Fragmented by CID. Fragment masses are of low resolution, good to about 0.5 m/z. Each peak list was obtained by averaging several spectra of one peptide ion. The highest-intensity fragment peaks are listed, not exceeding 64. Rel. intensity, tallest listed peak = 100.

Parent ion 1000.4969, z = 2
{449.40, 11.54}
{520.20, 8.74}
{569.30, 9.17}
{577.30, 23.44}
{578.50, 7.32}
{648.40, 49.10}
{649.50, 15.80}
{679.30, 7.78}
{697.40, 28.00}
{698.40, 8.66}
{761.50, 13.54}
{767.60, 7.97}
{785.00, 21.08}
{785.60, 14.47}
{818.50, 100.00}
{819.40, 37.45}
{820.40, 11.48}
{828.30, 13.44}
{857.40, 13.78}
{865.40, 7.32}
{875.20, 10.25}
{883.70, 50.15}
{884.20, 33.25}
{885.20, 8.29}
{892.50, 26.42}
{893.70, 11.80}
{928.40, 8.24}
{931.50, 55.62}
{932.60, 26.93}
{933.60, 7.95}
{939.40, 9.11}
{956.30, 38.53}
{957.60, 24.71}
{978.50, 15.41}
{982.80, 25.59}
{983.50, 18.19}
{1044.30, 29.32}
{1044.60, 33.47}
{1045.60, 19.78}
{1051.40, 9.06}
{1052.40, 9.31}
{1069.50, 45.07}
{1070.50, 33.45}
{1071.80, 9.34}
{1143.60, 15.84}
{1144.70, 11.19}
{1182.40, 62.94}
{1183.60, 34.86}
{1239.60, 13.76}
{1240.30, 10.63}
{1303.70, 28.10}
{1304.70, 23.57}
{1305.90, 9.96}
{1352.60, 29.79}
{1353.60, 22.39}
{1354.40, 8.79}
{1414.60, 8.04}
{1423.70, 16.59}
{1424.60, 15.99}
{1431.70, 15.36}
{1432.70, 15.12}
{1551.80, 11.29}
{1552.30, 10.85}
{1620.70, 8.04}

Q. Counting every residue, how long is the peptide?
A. Peptide length = 20 residues.

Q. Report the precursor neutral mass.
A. That works out to 1998.979 Da: (m/z − 1.00728) × 2.

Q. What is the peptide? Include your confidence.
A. TDQSHQC(cam)VIIGIAGASASGK
Certainty: confident, 99%
Also possible: none close

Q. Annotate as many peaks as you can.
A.
449.40,y5
520.20,y6
577.30,y7
648.40,y8
761.50,y9
818.50,y10
931.50,y11
1044.60,y12
1143.60,y13
1303.70,y14
1431.70,y15
785.00,y16^2+
892.50,y18^2+
569.30,b5
697.40,b6
857.40,b7
956.30,b8
1069.50,b9
1182.40,b10
1239.60,b11
1352.60,b12
1423.70,b13
1551.80,b15
883.70,y18-18^2+
679.30,b6-18
939.40,b8-17
1051.40,b9-18
1052.40,b9-17
767.60,b15-18^2+
1620.70,b16-18
928.40,a8
649.50,y8 isotope
698.40,b6 isotope
819.40,y10 isotope
932.60,y11 isotope
1045.60,y12 isotope
1070.50,b9 isotope
1144.70,y13 isotope
1183.60,b10 isotope
1304.70,y14 isotope
1353.60,b12 isotope
1424.60,b13 isotope
1432.70,y15 isotope

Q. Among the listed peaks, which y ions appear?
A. y5, y6, y7, y8, y9, y10, y11, y12, y13, y14, y15, y16 and y18.

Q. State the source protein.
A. Uridine kinase (udk, P0A8F4), residues 2 to 21.